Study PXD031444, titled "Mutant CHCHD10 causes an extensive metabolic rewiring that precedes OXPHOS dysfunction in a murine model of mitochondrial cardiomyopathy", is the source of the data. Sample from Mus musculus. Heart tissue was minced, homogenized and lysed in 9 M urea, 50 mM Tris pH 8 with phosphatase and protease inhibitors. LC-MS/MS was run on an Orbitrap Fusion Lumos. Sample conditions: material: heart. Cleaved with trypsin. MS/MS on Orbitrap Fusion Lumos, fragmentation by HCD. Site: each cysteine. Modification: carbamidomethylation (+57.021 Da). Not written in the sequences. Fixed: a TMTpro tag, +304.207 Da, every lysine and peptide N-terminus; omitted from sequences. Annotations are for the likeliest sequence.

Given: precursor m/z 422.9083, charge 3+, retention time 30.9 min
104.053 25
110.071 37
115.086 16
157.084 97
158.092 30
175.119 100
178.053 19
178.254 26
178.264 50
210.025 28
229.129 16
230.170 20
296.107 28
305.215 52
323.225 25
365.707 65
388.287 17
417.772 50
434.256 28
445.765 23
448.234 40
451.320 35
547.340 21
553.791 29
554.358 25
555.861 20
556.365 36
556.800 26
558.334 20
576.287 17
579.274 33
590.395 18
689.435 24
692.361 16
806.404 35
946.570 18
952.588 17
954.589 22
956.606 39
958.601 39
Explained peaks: 175.119 [y1 +R] | 448.234 [y4 +AMA] | 579.274 [y5 +M] | 692.361 [y6 +L] | 806.404 [y7 +N] | 445.765 [b5²⁺] | 158.092 [y1-NH3] | 229.129 [y2-NH3] | 558.334 [b2-NH3] | 104.053 [imm. M] | 305.215 [cleaved tag]
Candidate: RNLMAMAR - 0.99
Modifications: only the fixed ones | Theoretical neutral mass: 1265.7021 Da | Mass error: +0.7 ppm | Backbone bonds with an ion: 6 of 7 | Protein match: Synaptic vesicle membrane protein VAT-1 homolog (Vat1, Q62465) | Protein positions: 309-316 | Organism: Mus musculus | Precursor neutral mass: 1265.703 Da